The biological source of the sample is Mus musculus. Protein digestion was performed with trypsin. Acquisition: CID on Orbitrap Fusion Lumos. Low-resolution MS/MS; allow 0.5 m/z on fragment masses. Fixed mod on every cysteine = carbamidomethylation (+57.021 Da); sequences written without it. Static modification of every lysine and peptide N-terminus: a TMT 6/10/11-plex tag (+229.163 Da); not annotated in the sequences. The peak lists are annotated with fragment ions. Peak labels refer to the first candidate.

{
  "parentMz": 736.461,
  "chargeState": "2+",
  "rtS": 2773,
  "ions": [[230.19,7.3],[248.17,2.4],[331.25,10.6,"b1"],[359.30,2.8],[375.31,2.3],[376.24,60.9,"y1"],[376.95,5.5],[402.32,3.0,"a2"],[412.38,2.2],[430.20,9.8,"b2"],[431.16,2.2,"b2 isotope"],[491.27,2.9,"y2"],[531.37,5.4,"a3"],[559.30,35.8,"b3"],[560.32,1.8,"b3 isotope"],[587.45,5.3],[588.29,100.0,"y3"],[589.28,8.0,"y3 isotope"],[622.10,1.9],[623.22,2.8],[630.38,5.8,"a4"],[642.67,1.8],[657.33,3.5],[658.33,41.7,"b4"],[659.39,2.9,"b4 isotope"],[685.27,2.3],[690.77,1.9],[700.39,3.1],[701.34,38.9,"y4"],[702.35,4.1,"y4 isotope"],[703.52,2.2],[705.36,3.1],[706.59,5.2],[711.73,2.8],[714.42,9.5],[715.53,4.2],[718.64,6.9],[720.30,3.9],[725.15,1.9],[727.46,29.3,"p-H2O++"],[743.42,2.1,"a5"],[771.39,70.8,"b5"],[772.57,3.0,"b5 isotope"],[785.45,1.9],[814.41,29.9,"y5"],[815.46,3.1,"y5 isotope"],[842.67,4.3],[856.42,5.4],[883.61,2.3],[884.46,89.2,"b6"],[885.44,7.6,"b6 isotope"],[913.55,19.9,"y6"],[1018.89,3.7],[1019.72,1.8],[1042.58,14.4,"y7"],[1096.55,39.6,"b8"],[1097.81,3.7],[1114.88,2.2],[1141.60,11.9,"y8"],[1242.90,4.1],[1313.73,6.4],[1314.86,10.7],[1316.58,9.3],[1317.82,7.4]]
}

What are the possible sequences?
TVEVLLPDK
Assignment confidence: very high